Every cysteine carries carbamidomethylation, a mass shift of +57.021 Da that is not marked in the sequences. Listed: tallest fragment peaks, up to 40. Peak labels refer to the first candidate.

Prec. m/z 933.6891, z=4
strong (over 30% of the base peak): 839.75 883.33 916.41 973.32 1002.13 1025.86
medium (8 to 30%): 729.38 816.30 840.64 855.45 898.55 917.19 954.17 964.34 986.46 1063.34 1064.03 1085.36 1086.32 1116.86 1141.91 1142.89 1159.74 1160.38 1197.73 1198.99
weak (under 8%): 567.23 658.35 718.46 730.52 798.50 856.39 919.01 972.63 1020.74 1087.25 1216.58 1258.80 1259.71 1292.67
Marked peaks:
* 1197.73 = y11
* 1258.80 = y23^2
* 839.75 = y23^3
* 883.33 = y24^3
* 916.41 = y25^3
* 1025.86 = y29^3
* 1063.34 = y30^3
* 1116.86 = y31^3
* 1159.74 = y32^3
* 658.35 = b5
* 729.38 = b6
* 816.30 = b7
* 986.46 = b9
* 1085.36 = b10
* 1216.58 = b11
* 798.50 = b7-H2O
* 855.45 = b8-H2O
* 1002.13 = b19-H2O^2 or y28^3
* 730.52 = b6+i
* 1086.32 = b10+i
Proposed sequence: (carb)-VLECLASGIVMPDGSGIYDPCEKEATDAIGHLDR, probability 35%; alternatively none of these, probability 65%
Observed mass: 3730.727 Da

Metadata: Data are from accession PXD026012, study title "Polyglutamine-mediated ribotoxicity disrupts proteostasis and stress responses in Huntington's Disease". Species listed for the study: Homo sapiens and Mus musculus. Digestion protease: trypsin. Expect fragment mass errors of up to 0.5 m/z.